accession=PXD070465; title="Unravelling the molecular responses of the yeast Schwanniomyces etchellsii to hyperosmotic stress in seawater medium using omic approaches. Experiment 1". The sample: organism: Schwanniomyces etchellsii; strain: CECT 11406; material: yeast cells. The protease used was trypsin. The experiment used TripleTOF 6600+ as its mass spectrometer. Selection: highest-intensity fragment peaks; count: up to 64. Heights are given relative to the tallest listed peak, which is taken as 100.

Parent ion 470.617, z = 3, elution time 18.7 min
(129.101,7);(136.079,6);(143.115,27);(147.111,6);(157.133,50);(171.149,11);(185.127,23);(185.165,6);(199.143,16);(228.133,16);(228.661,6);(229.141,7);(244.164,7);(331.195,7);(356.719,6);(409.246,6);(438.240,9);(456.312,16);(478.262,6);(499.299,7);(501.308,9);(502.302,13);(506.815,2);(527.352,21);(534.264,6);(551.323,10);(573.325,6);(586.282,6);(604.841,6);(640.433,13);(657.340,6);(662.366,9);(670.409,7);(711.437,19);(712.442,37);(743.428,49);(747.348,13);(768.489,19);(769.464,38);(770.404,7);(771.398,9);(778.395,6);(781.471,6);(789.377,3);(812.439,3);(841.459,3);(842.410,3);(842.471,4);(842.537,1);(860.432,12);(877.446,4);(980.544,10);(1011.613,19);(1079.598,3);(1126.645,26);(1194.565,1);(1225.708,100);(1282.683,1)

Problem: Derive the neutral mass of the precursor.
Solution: 1408.829 Da. Working: subtract the proton mass 1.00728 from the m/z, then multiply by 3.

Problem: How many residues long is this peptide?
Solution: The peptide is 13 residues long.

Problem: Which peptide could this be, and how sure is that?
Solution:
* ALVDDKQIAPLVK (confidence 99%)

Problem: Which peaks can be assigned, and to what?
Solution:
y1: 147.111
y4: 456.312
y4++: 228.661
y5: 527.352
y6: 640.433
y7: 768.489
y9: 1011.613
y10: 1126.645
y11: 1225.708
b2: 185.127
b7: 770.404
y1-H2O: 129.101
y11-NH3++: 604.841
a2: 157.133

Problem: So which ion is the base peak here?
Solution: Assignment for m/z 1225.708: y11, i.e. the last 11 residues (VDDKQIAPLVK), charge 1+.

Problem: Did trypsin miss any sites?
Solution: It contains 1, located after K6.

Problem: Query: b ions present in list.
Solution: b2 and b7.

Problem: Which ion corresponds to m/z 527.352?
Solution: The peak at m/z 527.352 is y5: the last 5 residues (APLVK), charge 1+.